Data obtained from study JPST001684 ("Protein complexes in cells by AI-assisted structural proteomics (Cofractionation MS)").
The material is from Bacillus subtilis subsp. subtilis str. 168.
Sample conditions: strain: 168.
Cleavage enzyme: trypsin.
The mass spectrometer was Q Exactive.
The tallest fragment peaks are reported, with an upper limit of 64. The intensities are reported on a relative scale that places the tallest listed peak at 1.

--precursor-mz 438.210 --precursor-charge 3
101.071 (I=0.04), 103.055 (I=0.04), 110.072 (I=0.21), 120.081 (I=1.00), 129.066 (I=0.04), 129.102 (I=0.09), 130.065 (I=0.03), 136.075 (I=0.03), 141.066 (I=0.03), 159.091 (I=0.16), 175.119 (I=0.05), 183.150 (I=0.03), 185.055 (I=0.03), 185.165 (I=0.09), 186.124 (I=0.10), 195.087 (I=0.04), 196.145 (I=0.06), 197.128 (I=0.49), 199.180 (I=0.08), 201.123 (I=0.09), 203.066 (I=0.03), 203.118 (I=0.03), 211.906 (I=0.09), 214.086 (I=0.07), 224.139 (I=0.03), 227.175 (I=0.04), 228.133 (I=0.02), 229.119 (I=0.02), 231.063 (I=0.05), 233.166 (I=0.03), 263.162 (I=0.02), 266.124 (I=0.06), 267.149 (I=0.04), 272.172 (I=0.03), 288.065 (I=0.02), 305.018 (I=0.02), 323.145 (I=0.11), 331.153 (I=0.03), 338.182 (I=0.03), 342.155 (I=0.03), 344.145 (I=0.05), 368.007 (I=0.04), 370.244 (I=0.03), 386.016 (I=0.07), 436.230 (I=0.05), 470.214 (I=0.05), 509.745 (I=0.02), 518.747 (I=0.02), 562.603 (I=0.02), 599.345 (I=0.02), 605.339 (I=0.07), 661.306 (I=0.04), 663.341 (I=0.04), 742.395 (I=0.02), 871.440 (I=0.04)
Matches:
#1 FFM(ox)PIHGEYR, probability 0.98
Modifications: oxidation on M3; Theoretical neutral mass: 1311.6070 Da; Share of listed intensity explained: 37%; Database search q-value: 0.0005; From protein: Ribonuclease J1 (rnjA, Q45493); Position in protein: 385-394; Taxon: Bacillus subtilis; Neutral mass: 1311.608 Da; Order taken from the database: P4-I5, H6-E8
Labelled peaks:
101.071 (I=0.04) = ?, 103.055 (I=0.04) = ?, 110.072 (I=0.21) = imm(H), 120.081 (I=1.00) = imm(F), 129.066 (I=0.04) = ?, 129.102 (I=0.09) = ?, 130.065 (I=0.03) = ?, 136.075 (I=0.03) = imm(Y), 141.066 (I=0.03) = ?, 159.091 (I=0.16) = ?, 175.119 (I=0.05) = y1, 183.150 (I=0.03) = ?, 185.055 (I=0.03) = ?, 185.165 (I=0.09) = ?, 186.124 (I=0.10) = ?, 195.087 (I=0.04) = ?, 196.145 (I=0.06) = ?, 197.128 (I=0.49) = ?, 199.180 (I=0.08) = ?, 201.123 (I=0.09) = ?, 203.066 (I=0.03) = ?, 203.118 (I=0.03) = ?, 211.906 (I=0.09) = ?, 214.086 (I=0.07) = ?, 224.139 (I=0.03) = ?, 227.175 (I=0.04) = ?, 228.133 (I=0.02) = ?, 229.119 (I=0.02) = ?, 231.063 (I=0.05) = ?, 233.166 (I=0.03) = ?, 263.162 (I=0.02) = ?, 266.124 (I=0.06) = ?, 267.149 (I=0.04) = a2, 272.172 (I=0.03) = ?, 288.065 (I=0.02) = ?, 305.018 (I=0.02) = ?, 323.145 (I=0.11) = ?, 331.153 (I=0.03) = y5^2, 338.182 (I=0.03) = y2, 342.155 (I=0.03) = ?, 344.145 (I=0.05) = ?, 368.007 (I=0.04) = ?, 370.244 (I=0.03) = ?, 386.016 (I=0.07) = ?, 436.230 (I=0.05) = y7^2, 470.214 (I=0.05) = ?, 509.745 (I=0.02) = y8^2, 518.747 (I=0.02) = ?, 562.603 (I=0.02) = ?, 599.345 (I=0.02) = ?, 605.339 (I=0.07) = ?, 661.306 (I=0.04) = y5, 663.341 (I=0.04) = ?, 742.395 (I=0.02) = ?, 871.440 (I=0.04) = y7